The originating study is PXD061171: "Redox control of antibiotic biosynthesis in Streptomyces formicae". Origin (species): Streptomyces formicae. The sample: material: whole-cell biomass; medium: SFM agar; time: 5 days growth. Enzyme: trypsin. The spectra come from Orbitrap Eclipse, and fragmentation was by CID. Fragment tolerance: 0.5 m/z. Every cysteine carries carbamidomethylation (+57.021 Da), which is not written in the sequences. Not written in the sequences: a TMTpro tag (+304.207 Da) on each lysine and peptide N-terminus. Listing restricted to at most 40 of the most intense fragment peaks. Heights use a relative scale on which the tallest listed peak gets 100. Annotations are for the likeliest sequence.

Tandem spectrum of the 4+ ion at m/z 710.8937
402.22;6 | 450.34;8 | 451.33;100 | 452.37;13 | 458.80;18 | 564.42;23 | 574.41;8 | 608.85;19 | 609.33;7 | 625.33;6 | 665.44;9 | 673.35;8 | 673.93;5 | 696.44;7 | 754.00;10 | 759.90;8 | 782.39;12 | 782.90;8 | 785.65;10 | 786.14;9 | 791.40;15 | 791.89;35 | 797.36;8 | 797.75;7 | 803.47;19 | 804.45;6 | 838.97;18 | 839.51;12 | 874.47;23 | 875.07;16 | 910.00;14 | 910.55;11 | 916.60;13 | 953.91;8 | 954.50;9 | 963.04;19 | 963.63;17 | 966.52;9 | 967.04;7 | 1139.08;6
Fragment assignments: 451.33 = y(1) +K, 564.42 = y(2) +I, 665.44 = y(3) +T, 963.04 = y(15)(2+), 574.41 = b(3) +VAV, 803.47 = b(5) +ND, 402.22 = b(5)(2+), 916.60 = b(6) +I, 458.80 = b(6)(2+), 608.85 = b(9)(2+) +GNE, 673.35 = b(10)(2+) +E, 782.39 = b(12)(2+) +AF, 838.97 = b(13)(2+) +L, 874.47 = b(14)(2+) +A, 910.00 = b(15)(2+) +A, 966.52 = b(16)(2+) +I, 1139.08 = b(19)(2+) +DET, 954.50 = y(15)-17(2+) or y(15)-18(2+), 452.37 = y(1) iso1, 804.45 = b(5) iso1
Candidates:
1. VAVNDIGNEEAFLAAIDETIK [very likely, 90%]
Modifications: only the fixed ones
Monoisotopic mass: 2839.5464 Da
Matched intensity: 62%
Bond coverage: 13 of 20
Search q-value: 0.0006
Precursor neutral mass: 2839.546 Da